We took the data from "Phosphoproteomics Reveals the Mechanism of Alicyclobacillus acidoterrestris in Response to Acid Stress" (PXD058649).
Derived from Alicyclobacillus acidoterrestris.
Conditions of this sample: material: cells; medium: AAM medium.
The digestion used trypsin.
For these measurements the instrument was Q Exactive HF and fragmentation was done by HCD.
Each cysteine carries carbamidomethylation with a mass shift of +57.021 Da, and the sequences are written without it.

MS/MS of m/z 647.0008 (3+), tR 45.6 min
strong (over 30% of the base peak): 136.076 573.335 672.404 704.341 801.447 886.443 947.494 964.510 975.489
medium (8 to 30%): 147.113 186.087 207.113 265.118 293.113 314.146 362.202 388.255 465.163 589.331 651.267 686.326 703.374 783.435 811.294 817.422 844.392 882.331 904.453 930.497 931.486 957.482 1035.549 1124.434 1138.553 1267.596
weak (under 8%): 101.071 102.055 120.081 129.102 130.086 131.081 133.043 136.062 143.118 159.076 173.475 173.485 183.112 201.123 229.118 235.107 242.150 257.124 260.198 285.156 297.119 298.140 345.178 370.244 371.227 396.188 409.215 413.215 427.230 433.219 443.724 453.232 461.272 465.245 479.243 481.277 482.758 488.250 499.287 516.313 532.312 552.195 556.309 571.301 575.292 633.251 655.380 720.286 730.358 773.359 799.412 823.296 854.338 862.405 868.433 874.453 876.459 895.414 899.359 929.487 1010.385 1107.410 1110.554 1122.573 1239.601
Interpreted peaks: b(9) at 975.489 | immonium Y at 136.076 | y(5) at 573.335 | y(6) at 672.404 | b(6) at 704.341 | y(7) at 801.447 | y(8) at 964.510 | a(9) at 947.494 | b(8)-H2O at 886.443 | b(8) at 904.453 | b(11) at 1267.596 | b(7) at 817.422 | b(10) at 1138.553 | int(YE) at 293.113 | y(7)-H2O at 783.435 | b(6)-H2O at 686.326 | int(GQQ) at 314.146 | y(1) at 147.113 | int(YE-CO) at 265.118 | int(AY-CO) at 207.113 | y(9) at 1035.549 | b(9)-H2O at 957.482 | y(3) at 388.255 | int(GQ) at 186.087 | int(LS) at 201.123 | y(1)-H2O at 129.102 | b(8)-H2O^2 at 443.724 | int(AY) at 235.107 | int(LS-H2O) at 183.112 | y(2) at 260.198 | y(3)-NH3 at 371.227 | immonium F at 120.081 | y(4) at 516.313 | y(1)-NH3 at 130.086 | a(10) at 1110.554 | int(VGQ) at 285.156 | a(8) at 876.459 | y(4)-NH3 at 499.287 | y(5)-NH3 at 556.309 | a(1) at 102.055 | immonium Q at 101.071 | b(9)-H2O^2 at 479.243 | int(GQQL) at 427.230 | a(11) at 1239.601 | y(3)-H2O at 370.244 | int(VGQQ) at 413.215 | b(7)-H2O at 799.412 | b(9)^2 at 488.250 | b(5)-H2O at 571.301 | y(10) at 1122.573 | y(6)-NH3 at 655.380 | int(DL) at 229.118 | int(QQ) at 257.124 | b(7)^2 at 409.215 | int(QL) at 242.150 | y(8)^2 at 482.758 | int(SA-CO) at 131.081 | int(SA) at 159.076 | b(3) at 433.219
Possible identities:
1. EFRGVDLSAYEVGQQLK (confidence 99%)
Calculated mass: 1937.9847 Da
Precursor error: -2.1 ppm
Matched intensity: 78%
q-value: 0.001
Source protein: Large ribosomal subunit protein uL3 (rplC, T0D820)
Residues: 81-97
Taxon: Alicyclobacillus acidoterrestris
Order not fixed by the main ion series: E1-R3, G4-D6